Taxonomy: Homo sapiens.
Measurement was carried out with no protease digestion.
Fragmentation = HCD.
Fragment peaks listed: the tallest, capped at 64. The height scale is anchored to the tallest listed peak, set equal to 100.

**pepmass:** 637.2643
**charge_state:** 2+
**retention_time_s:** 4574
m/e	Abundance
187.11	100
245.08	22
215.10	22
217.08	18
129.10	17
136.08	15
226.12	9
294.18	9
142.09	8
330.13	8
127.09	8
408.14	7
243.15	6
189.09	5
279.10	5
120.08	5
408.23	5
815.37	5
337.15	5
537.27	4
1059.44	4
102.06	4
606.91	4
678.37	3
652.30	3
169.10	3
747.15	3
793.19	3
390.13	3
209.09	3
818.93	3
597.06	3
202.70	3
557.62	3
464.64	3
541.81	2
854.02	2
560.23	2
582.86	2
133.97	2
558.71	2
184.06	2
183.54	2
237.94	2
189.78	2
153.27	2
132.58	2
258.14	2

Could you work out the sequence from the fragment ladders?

From precursor m/z 637.2643 and charge 2+, the neutral mass comes to 1272.514 Da.

Beginning at water plus a proton (19.018), read the y ions from the C-terminus:
y2 294.18: +275.16 = possibly F + K
y3 408.23: +114.05 = N
y4 537.27: +129.04 = E
y5 652.30: +115.03 = D
y6 815.37: +163.07 = Y
y8 1059.44: +244.07 = possibly D + E, or M(+15.99) + P
Last y -> MH+ (whole peptide): 214.08 = possibly D + V

We read the b series from the N-terminus, starting from a proton (1.007):
b2 215.10: +214.09 = possibly D + V
b3 330.13: +115.03 = D

Joining the ladders at b 330.13 and y 815.37: 129.03 = E

These singly charged ions give only part of the sequence: [214.09]DEYDEN[275.16].

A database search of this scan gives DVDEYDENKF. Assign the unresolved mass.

214.09: DV, 214.095 by calculation
275.16: KF, 275.163 by calculation
The peptide's calculated mass is 1272.515 Da.

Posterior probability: 99%
Annotated peaks:
  102.06 imm(E)
  120.08 imm(F)
  136.08 imm(Y)
  187.11 a2
  215.10 b2
  217.08 DE-CO internal
  243.15 NK internal
  245.08 DE internal
  279.10 YD internal
  294.18 y2
  330.13 b3
  408.14 DEY internal
  408.23 y3
  537.27 y4
  652.30 y5
  815.37 y6
  1059.44 y8